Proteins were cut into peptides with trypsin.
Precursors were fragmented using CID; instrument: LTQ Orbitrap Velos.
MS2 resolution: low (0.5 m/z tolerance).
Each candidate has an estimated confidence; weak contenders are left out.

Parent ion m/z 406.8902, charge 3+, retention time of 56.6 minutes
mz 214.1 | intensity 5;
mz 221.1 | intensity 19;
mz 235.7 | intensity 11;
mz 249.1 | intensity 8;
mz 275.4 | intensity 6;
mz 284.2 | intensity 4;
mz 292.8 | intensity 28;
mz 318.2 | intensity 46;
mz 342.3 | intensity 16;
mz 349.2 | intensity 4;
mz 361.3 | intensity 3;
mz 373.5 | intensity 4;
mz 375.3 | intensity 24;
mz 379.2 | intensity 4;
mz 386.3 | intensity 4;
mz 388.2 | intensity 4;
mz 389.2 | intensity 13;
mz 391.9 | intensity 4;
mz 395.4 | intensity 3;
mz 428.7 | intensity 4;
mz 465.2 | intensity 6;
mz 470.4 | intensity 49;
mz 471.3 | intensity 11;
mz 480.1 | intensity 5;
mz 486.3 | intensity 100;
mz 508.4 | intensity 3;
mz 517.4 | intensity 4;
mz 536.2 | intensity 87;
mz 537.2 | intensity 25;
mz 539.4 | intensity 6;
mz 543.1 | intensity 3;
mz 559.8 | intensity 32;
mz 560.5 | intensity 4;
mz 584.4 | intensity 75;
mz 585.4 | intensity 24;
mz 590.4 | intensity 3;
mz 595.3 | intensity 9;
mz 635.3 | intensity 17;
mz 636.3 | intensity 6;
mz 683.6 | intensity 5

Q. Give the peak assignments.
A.
470.4	y4+
235.7	y4++
584.4	y5+
292.8	y5++
683.6	y6+
342.3	y6++
465.2	b4+
536.2	b5+
635.3	b6+
375.3	b7++
318.2	b6++ or b3+
471.3	y4+ 13C
537.2	b5+ 13C
585.4	y5+ 13C
636.3	b6+ 13C

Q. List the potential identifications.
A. MDAFAVNPLIK
Confidence: 99%

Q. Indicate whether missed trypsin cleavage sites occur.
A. None were missed.

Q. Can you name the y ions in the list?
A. y4, y5 and y6.